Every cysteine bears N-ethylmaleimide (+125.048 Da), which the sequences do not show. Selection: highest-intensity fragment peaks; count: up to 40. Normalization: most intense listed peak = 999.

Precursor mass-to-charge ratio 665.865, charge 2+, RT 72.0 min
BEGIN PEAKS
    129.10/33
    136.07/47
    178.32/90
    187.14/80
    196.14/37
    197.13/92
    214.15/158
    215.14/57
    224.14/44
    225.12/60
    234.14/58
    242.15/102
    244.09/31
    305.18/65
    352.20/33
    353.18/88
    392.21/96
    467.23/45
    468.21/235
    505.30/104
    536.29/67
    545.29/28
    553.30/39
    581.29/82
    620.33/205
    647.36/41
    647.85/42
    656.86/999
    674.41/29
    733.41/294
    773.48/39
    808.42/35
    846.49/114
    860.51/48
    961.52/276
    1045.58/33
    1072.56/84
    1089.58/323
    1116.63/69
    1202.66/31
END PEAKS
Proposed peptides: {"QLQDLLDLSASK": "very strong, 99%"}
Elemental formula: C57H99N15O21; Calculated mass: 1329.7140 Da; Share of listed intensity explained: 83%; Bonds covered: 10 of 11; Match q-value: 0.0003; Order not shown by the fragments: S11-K12
Peak annotations:
  656.86 precursor-H2O^2
  1089.58 y10
  733.41 y7
  961.52 y9
  468.21 b4-NH3
  620.33 y6
  214.15 a2
  846.49 y8
  505.30 y5
  242.15 b2
  392.21 y4
  353.18 b3-NH3
  1072.56 y10-NH3
  581.29 b5-NH3
  536.29 y10-H2O^2
  305.18 y3
  225.12 b2-NH3
  234.14 y2
  467.23 b4-H2O
  224.14 b2-H2O
  808.42 b7-H2O
  352.20 b3-H2O
  129.10 y1-H2O
  244.09 internal-QD
  1202.66 y11
  545.29 y10^2

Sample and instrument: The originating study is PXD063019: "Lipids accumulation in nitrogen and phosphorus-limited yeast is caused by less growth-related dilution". Organisms in this study: Yarrowia lipolytica and Rhodotorula toruloides. Recorded for this sample: strain: IFO0880; material: cells; method: label-free data-dependent acquisition, Orbitrap Fusion Lumos. Proteins were subjected to digestion with trypsin. Fragmentation used: HCD.